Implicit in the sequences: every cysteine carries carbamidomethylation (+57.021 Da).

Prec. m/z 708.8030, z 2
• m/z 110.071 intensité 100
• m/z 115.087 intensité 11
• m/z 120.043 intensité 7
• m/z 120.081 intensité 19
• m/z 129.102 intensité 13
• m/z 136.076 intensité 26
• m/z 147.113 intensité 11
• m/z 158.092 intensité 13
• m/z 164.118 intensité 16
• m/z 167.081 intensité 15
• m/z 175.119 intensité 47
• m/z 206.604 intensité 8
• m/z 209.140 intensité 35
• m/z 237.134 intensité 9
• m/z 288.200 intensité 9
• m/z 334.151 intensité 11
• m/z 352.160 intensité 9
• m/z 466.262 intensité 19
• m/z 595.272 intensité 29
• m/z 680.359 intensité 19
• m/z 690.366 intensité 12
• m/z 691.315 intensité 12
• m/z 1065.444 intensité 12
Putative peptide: HVDMPMTEWDR (prob. 0.50)
Identified fragments:
• m/z 110.071 intensité 100 imm(H)
• m/z 115.087 intensité 11 ?
• m/z 120.043 intensité 7 ?
• m/z 120.081 intensité 19 ?
• m/z 129.102 intensité 13 ?
• m/z 136.076 intensité 26 ?
• m/z 147.113 intensité 11 ?
• m/z 158.092 intensité 13 y1-NH3
• m/z 164.118 intensité 16 ?
• m/z 167.081 intensité 15 ?
• m/z 175.119 intensité 47 y1
• m/z 206.604 intensité 8 ?
• m/z 209.140 intensité 35 a2
• m/z 237.134 intensité 9 b2
• m/z 288.200 intensité 9 ?
• m/z 334.151 intensité 11 b3-H2O
• m/z 352.160 intensité 9 b3
• m/z 466.262 intensité 19 ?
• m/z 595.272 intensité 29 ?
• m/z 680.359 intensité 19 ?
• m/z 690.366 intensité 12 ?
• m/z 691.315 intensité 12 ?
• m/z 1065.444 intensité 12 y8

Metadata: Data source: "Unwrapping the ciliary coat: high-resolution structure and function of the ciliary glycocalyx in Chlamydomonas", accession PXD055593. The biological source of the sample is Chlamydomonas reinhardtii. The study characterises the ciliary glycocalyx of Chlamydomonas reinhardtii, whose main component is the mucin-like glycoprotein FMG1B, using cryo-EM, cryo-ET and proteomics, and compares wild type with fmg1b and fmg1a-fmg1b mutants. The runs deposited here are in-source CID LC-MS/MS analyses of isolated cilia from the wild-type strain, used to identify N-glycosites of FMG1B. Sample details: strain: M32; genotype: wild type; material: isolated cilia. The proteins had been digested by trypsin. Instrument: Q Exactive HF; fragmentation: HCD.